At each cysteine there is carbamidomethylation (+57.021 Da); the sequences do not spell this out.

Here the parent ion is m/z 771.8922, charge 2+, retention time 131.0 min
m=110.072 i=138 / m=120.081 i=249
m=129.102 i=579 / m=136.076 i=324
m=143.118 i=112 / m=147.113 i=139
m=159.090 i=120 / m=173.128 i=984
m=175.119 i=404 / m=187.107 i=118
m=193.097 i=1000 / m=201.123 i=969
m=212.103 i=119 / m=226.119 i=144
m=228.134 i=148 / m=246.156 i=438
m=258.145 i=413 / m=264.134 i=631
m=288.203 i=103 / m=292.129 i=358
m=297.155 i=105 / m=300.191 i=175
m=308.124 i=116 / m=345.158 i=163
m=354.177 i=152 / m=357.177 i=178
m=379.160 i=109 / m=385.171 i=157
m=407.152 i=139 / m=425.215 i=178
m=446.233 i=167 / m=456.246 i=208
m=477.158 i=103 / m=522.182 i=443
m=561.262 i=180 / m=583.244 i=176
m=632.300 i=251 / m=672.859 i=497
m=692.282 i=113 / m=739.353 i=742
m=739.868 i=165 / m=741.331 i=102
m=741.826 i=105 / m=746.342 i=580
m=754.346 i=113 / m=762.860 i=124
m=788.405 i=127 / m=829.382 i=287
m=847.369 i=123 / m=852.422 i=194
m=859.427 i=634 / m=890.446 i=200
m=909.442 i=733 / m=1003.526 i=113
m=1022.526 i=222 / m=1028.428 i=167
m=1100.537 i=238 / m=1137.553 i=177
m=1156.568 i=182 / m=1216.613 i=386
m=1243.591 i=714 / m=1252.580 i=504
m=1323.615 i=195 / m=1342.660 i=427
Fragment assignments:
173.128 a2
201.123 b2
1243.591 y12
859.427 y8
746.342 y7
246.156 y2
1342.660 y13
175.119 y1
632.300 y6
1156.568 y11
561.262 y5
300.191 b3
446.233 y4
385.171 internal SN[-17.0265]SI
Leading candidate: SIVSN[-17.0265]SIINADAEAR
Confidence: favoured
Next best: none close
Observed mass: 1541.770 Da

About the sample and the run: The study examines how naturally resistant marine Synechococcus cyanobacteria resist infection by specialist and generalist cyanophages, and whether resistance acts outside the cell (blocking entry) or inside it (arrest during infection). Proteomics was run on cyanobacterial cultures infected with cyanophages, plus an uninfected culture. Sample details: organism: Synechococcus; treatment: uninfected. The peptides result from digestion with trypsin. Instrument: Q Exactive, HCD.